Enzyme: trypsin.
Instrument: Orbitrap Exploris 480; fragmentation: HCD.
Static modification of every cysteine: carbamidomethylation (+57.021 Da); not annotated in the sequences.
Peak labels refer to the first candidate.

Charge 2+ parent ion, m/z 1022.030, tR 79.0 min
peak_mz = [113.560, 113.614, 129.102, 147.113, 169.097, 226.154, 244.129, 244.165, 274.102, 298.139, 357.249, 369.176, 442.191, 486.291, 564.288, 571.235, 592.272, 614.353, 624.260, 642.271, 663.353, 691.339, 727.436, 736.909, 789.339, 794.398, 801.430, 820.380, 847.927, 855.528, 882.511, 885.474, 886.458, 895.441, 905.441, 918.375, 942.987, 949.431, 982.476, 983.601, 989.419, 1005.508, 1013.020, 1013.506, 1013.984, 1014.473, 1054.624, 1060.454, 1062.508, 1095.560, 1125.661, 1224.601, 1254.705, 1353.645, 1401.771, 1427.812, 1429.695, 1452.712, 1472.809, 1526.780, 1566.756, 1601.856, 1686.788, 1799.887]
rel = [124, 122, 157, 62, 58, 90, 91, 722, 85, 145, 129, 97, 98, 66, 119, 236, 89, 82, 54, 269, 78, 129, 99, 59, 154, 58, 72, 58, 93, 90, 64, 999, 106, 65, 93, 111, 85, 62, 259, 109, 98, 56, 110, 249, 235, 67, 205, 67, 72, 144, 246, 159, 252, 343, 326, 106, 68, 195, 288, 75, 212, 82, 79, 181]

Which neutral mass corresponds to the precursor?
By the relation M = (m/z − 1.00728) × 2, M is 2042.045 Da.

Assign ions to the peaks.
147.113 y1 +K
244.165 y2 +P
357.249 y3 +L
486.291 y4 +E
614.353 y5 +Q
727.436 y6 +L
855.528 y7 +K
1054.624 y9 +AQ
1125.661 y10 +A
1254.705 y11 +E
1401.771 y12 +F
1472.809 y13 +A
736.909 y13++
1601.856 y14 +E
801.430 y14++
885.474 y16++ +PA
942.987 y17++ +D
274.102 b3 +TGD
442.191 b5 +PA
571.235 b6 +E
642.271 b7 +A
789.339 b8 +F
918.375 b9 +E
989.419 b10 +A
1060.454 b11 +A
1429.695 b14 +QKL
1686.788 b16 +QE
1799.887 b17 +L
129.102 y1-H2O
226.154 y2-H2O
624.260 b7-H2O
1013.020 p-H2O++
1013.506 p-NH3++
169.097 internal-PA
298.139 internal-PAE
369.176 internal-PAEA

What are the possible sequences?
TGDPAEAFEAAQKLQELPK
Probability: 90%
Another precursor seems to contribute: YADKNVEEISTMVGFANR [z=2] - y5 564.288, b5 592.272, y6 663.353, b6 691.339, y7 794.398, b7 820.380, y8 895.441, b8 949.431, y9 982.476, b9 1062.508, y10 1095.560, y11 1224.601, y12 1353.645, y13 1452.712, y14 1566.756